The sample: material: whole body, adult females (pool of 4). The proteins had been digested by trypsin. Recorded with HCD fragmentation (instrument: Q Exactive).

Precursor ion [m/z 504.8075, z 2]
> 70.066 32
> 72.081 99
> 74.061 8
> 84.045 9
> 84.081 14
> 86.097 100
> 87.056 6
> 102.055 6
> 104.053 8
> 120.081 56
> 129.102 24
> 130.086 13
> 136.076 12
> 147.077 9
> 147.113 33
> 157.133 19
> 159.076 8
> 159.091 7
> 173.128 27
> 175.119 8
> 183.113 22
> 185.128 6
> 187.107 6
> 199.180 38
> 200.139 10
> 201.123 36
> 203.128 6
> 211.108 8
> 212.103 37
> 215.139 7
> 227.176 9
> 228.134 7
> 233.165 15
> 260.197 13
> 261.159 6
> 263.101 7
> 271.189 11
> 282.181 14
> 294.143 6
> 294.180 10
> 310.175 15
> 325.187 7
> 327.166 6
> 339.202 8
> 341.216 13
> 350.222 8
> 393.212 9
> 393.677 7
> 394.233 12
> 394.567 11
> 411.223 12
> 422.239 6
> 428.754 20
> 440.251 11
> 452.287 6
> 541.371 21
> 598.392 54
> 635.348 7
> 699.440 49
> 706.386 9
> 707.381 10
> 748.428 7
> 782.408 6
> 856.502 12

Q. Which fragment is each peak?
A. y1 147.113, y2 260.197, y5 541.371, y5(2+) 271.189, y6 598.392, y7 699.440, y7(2+) 350.222, b2 211.108, b3 310.175, b4 411.223, y1-H2O 129.102, y1-NH3 130.086, y7-H2O(2+) 341.216, b4-H2O 393.212, a1 84.045, a2 183.113, a3 282.181, internal-AL-CO 157.133, internal-TG 159.076, internal-VT-CO 173.128, internal-AL 185.128, internal-LI-CO 199.180, internal-VT 201.123, internal-LI 227.176, internal-TGPA 327.166, internal-GPAL 339.202, imm(P) 70.066, imm(V) 72.081, imm(T) 74.061, imm(K-NH3) 84.081, imm(L/I) 86.097

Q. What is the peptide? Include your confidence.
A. (pyro)-QVVTGPALIK - firm

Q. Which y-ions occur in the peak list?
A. y1, y2, y5, y6 and y7.

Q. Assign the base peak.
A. The peak at m/z 86.097 comes from imm(L/I), that is, the immonium ion of leucine or isoleucine.